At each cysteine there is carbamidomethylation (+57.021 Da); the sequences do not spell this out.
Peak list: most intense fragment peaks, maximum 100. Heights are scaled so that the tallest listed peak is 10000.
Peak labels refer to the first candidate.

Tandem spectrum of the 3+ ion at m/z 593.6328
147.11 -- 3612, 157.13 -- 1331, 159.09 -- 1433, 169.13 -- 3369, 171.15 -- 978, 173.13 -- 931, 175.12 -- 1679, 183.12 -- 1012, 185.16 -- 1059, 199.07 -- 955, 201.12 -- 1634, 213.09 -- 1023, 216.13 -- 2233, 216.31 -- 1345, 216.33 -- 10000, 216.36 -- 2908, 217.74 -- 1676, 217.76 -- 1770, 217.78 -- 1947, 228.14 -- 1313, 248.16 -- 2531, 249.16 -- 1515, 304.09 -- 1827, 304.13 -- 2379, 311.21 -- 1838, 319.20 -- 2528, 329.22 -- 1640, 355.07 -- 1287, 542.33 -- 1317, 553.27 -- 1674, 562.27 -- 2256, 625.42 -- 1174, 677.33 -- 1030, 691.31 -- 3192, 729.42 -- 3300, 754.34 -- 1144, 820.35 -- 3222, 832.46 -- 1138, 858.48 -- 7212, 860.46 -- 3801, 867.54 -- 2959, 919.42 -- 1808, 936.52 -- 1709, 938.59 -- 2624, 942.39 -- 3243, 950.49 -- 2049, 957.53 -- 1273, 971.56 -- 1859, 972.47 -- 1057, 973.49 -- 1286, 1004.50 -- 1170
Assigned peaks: {"175.12": "y1", "562.27": "y4", "691.31": "y5", "820.35": "y6", "919.42": "y7", "553.27": "b5", "860.46": "b8", "832.46": "a8", "159.09": "immonium W"}
Best hit: RPPDSPPIVEEWNSR [90%]
Modifications: none; Chemical formula: C78H119N23O25; Monoisotopic mass: 1777.8747 Da; Precursor error: +1.0 ppm; Cleavages seen: 6 of 14; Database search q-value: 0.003; Source protein: RNA guanine-7 methyltransferase activating subunit (RAMAC, Q3T050); Protein positions: 32-46; Residues the ladder does not order: R1-S5, P6-I8, W12-S14

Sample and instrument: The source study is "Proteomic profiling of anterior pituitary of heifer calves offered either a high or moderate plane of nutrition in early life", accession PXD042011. organism=Bos taurus. Sample details: material: anterior pituitary; time: 21 weeks of age. The digesting enzyme was trypsin. MS/MS on Q Exactive HF, fragmentation by HCD.